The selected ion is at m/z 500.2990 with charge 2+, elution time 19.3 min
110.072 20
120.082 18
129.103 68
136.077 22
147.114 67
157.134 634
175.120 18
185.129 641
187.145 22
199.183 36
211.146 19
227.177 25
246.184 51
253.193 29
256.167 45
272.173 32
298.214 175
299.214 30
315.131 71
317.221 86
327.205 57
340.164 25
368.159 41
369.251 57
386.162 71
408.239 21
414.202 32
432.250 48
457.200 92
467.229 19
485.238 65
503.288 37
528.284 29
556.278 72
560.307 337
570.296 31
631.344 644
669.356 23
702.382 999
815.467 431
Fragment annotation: 147.114 [y1], 246.184 [y2], 317.221 [y3], 432.250 [y4], 503.288 [y5], 560.307 [y6], 631.344 [y7], 702.382 [y8], 815.467 [y9], 408.239 [y9++], 185.129 [b2], 298.214 [b3], 369.251 [b4], 129.103 [y1-H2O], 157.134 [a2], 199.183 [int(LI-CO)], 227.177 [int(LI)], 256.167 [int(IAA)], 315.131 [int(AGAD)]
Possible sequences:
1. ALIAAGADAVK (confident, 99%)
Elemental formula: C44H78N12O14
Precursor error: +7.4 ppm
Explained intensity: 85%

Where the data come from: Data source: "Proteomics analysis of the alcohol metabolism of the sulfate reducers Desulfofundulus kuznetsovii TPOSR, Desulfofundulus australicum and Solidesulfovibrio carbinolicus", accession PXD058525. Recorded for this sample: material: cells; genotype: wild type; treatment: electron donor: methanol; dose: 20 mM; medium: sulfate basal medium with cobalt and vitamin B12; time: mid-exponential phase. Digest: trypsin. Instrument: Orbitrap Exploris 480, HCD.